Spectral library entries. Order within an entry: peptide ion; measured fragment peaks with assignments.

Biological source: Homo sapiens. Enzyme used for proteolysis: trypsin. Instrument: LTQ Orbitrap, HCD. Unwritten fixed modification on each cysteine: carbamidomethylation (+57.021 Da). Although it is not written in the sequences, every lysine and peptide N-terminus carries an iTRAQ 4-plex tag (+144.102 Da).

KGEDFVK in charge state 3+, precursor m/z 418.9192
120.081	153	Imm-F
145.108	253	whole tag
145.113	66	?
158.092	85	?
163.119	115	?
167.093	161	?
175.119	237	?
195.160	114	?
209.157	87	b1++
228.183	91	?
237.668	70	b2++
246.195	78	?
273.204	84	y1-H2O+
288.190	180	?
291.216	932	y1+
301.200	165	?
302.190	343	b3++
312.198	68	?
320.712	210	?
326.196	58	?
334.709	98	?
348.238	131	?
350.698	79	b4-H2O++
356.724	64	?
359.241	155	?
359.704	999	b4++
390.285	374	y2+
399.231	88	?
401.265	86	?
402.247	355	?
426.666	130	?
463.752	123	?
472.324	146	?
482.310	68	?
528.273	59	?
537.354	313	y3+
555.826	68	?
556.328	77	?
574.297	88	?
718.401	72	b4+
Chance of being right: 99%

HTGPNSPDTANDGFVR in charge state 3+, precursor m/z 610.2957
101.088	84	?
103.054	81	?
110.071	123	Imm-H
120.081	109	Imm-F
127.087	71	?
129.102	112	?
141.102	87	?
145.108	156	whole tag
158.093	100	y1-NH3+
167.082	95	int(SP-H2O)
171.077	69	?
175.119	207	y1+
185.092	77	int(SP)
212.103	106	int(PN)
213.087	149	int(PD)
274.188	79	y2+
285.009	71	?
291.215	338	?
296.124	72	?
348.237	92	?
386.698	71	?
402.248	116	?
421.256	71	y3+
422.228	135	b3-H2O+
440.238	132	b3+
461.249	70	y4-NH3+
469.744	87	?
478.277	999	y4+
480.773	92	?
504.338	90	?
593.305	216	y5+
633.322	98	b5-H2O+
651.336	216	b5+
691.323	76	?
702.347	99	?
707.348	502	y6+
720.356	288	b6-H2O+
738.365	159	b6+
778.385	185	y7+
879.434	97	y8+
Chance of being right: 99%